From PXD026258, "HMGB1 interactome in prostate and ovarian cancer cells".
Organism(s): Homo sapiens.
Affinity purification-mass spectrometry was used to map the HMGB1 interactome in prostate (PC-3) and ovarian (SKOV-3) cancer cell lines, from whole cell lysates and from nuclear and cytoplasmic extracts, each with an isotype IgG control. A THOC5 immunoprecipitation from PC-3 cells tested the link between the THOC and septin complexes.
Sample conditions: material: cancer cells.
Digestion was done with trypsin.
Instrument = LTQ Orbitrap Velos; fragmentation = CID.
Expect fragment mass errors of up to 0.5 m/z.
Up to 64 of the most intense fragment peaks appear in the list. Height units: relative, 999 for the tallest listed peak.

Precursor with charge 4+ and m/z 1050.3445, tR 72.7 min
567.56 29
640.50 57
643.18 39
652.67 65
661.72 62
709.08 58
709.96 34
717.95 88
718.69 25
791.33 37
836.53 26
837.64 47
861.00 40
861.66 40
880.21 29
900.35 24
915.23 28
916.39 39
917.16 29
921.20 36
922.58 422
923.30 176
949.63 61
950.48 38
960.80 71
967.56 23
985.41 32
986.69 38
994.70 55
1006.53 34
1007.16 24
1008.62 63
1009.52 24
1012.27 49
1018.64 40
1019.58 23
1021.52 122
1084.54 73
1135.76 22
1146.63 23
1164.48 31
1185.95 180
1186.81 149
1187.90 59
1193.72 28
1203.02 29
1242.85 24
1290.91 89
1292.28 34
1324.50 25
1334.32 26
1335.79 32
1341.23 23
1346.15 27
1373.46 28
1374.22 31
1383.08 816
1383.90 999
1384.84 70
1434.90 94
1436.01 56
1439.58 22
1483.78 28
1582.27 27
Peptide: RLGSLLPVLSPTSLPSPLPATLETPVPAFLKNQEFLQAR
Estimated confidence: 0.90
Alternative assignments: none found
PTMs: none | Formula: C194H317N49O54 | Mass error: -1.8 ppm | Intensity explained: 39% | Backbone bonds with an ion: 7 of 38 | Taxon: Homo sapiens | Observed mass: 4197.349 Da | Stretches of unproven order: R1-L6, P7-V8, S10-L14, P17-L18, P19-R39
Annotated peaks:
y21++ 1185.95
y23++ 1290.91
y24++ 1334.32
y25++ 1383.08
y25+++ 922.58
b6 640.50
b8 836.53
b9 949.63
b14 1434.90
b14++ 717.95
b10-H2O 1018.64
b9 iso1 950.48
b14 iso1 1436.01